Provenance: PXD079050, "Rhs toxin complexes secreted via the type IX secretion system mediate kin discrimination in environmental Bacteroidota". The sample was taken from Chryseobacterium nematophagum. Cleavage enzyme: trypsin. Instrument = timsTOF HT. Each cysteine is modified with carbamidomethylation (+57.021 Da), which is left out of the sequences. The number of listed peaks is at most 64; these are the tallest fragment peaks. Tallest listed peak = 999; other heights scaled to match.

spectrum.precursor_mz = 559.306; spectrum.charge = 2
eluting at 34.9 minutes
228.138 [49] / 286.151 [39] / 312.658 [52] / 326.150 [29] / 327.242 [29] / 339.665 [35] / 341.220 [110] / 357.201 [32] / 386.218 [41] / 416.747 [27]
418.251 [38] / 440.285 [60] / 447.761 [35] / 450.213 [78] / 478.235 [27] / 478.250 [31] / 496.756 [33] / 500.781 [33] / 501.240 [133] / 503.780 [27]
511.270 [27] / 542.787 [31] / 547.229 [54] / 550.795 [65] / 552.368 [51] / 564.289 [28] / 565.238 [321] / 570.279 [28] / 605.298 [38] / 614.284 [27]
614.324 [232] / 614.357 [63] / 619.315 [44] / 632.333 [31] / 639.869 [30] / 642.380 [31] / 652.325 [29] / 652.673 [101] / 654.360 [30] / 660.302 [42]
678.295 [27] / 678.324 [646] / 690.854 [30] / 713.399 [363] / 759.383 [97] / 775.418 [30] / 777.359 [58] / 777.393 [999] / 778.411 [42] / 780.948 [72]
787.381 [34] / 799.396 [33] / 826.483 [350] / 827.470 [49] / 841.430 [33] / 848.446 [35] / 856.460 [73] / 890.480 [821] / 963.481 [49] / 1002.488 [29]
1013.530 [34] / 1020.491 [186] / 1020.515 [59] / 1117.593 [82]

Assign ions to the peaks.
{"450.21": "y4", "565.24": "y5", "678.32": "y6", "339.67": "y6(2+)", "777.39": "y7", "890.48": "y8", "228.14": "b2", "341.22": "b3", "440.29": "b4", "286.15": "y3-NH3", "386.22": "y4-CH4SO", "501.24": "y5-CH4SO", "547.23": "y5-H2O", "614.32": "y6-CH4SO", "660.30": "y6-H2O", "713.40": "y7-CH4SO", "759.38": "y7-H2O", "826.48": "y8-CH4SO", "550.80": "precursor-NH3(2+)"}

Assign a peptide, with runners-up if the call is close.
NIIVLDM[+15.9949]AGR (prob. 0.99)

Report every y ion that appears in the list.
y4, y5, y6, y7 and y8.

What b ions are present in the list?
b2, b3 and b4.